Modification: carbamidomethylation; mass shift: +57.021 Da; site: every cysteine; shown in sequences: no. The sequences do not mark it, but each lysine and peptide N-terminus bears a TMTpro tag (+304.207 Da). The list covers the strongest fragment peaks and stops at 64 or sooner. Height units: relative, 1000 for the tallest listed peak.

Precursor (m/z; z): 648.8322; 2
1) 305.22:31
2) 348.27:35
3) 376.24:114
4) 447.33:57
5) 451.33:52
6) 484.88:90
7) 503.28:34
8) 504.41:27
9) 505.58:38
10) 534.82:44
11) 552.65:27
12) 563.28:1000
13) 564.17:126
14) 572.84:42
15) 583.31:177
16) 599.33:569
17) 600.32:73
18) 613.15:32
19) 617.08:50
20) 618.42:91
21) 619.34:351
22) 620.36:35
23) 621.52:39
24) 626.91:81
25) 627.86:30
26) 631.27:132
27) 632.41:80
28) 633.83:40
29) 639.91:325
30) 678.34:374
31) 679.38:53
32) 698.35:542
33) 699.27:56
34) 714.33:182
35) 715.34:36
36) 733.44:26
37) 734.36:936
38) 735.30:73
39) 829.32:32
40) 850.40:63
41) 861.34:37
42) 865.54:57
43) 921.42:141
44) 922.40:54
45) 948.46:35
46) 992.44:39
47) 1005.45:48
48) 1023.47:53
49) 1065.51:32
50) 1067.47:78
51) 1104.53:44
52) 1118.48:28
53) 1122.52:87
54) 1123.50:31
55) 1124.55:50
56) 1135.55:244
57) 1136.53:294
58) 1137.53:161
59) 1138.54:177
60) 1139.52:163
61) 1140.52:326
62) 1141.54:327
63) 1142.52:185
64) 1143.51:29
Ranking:
1. AAGDDMGTVR 99%
Mods: only the fixed ones | Elemental formula: C46[13C]7H90N14[15N]2O19S | Monoisotopic mass: 1295.6464 Da | Source protein: non-specific serine/threonine protein kinase (Stk4, A0A8I5Y708) | Location: 420-429 | Organism: Rattus norvegicus | Order taken from the database: G3-D4
Assignments: a1 at 348.27; b1 at 376.24; b2 at 447.33; y5 at 563.28; y5 M+1 at 564.17; b4 at 619.34; b4 M+1 at 620.36; p-H2O++ at 639.91; y6 at 678.34; y6 M+1 at 679.38; b5 at 734.36; b5 M+1 at 735.30; y8 at 850.40; b6 at 865.54; y9 at 921.42; b7 at 922.40; b8-H2O at 1005.45; b8 at 1023.47; b9-H2O at 1104.53; b9 at 1122.52; b9 M+1 at 1123.50

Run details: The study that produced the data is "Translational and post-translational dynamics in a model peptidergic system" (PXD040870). organism=Rattus norvegicus. Recorded for this sample: strain: Sprague Dawley; material: supraoptic nucleus (neuronal cell bodies); group: treatments mixed within TMT plex: control and 48 h water deprivation; fraction: 12. Protease used: trypsin. These are CID spectra acquired on Orbitrap Fusion Lumos. Fragment m/z values are accurate only to about 0.5.